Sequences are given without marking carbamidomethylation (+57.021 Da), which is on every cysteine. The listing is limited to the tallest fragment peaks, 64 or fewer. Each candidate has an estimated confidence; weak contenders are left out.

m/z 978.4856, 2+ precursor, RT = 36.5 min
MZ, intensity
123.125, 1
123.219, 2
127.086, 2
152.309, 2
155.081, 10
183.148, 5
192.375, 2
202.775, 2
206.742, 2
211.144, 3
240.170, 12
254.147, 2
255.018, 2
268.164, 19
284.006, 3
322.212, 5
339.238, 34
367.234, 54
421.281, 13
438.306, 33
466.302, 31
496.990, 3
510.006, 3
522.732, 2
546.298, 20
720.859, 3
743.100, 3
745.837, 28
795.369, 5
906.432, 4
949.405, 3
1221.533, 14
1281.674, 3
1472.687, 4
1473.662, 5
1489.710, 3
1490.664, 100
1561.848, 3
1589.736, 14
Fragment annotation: y(5) 546.298, y(9) 906.432, y(12) +GEE 1221.533, y(15) +PTA 1490.664, y(15)^2 745.837, y(16) +V 1589.736, y(16)^2 795.369, b(2) +GP 155.081, b(3) +I 268.164, b(4) +V 367.234, b(5) +V 466.302, a(2) 127.086, a(3) 240.170, a(4) 339.238, a(5) 438.306, PI-CO internal 183.148, PI internal 211.144
Proposed sequence: GPIVVPTAGEETSGN(+0.98)SGNLR
Reliability: 90%
Not ruled out: none
Elemental formula: C81H134N24O32
Theoretical neutral mass: 1954.9596 Da
Precursor mass error: -1.5 ppm
Order taken from the database: G1-P2, P6-A8, G9-E11, T12-N15, S16-R20

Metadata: This one is from Homo sapiens. enzyme=trypsin. Note that fragmentation was by HCD.